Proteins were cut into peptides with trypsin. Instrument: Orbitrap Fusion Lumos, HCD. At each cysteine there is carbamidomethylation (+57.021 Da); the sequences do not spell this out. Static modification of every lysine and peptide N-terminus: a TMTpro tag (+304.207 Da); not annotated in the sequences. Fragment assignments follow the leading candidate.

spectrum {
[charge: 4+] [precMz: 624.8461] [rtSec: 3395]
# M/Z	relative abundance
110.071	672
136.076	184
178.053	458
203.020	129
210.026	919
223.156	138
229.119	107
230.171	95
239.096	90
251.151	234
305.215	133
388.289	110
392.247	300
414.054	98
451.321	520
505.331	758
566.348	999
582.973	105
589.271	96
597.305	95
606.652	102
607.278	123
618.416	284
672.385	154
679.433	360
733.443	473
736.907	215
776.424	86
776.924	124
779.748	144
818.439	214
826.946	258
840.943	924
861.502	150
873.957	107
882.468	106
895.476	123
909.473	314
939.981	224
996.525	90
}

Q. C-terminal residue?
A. Lysine, written K.

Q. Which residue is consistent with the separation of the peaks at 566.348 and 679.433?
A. Subtraction gives 113.085, which matches the residue mass of leucine or isoleucine (L/I) (113.084).

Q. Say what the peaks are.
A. 451.321: y1, 566.348: y2, 679.433: y3, 672.385: y8^2, 736.907: y9^2, 818.439: y10^2, 882.468: y11^2, 939.981: y12^2, 996.525: y13^2, 392.247: b1, 505.331: b2, 618.416: b3, 733.443: b4, 861.502: b5, 776.424: b10^2, 840.943: b11^2, 909.473: b12^2, 606.652: b12^3, 873.957: y11-NH3^2, 223.156: int. HL-CO, 229.119: int. ID, 251.151: int. HL, 110.071: H immonium, 136.076: Y immonium, 305.215: intact tag, 776.924: b10^2 M+1

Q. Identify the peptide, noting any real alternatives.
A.
#1 SIIDQYELREEHLDK | confident, 99%

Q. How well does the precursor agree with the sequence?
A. Expected m/z 624.8452; deviation +1.4 ppm.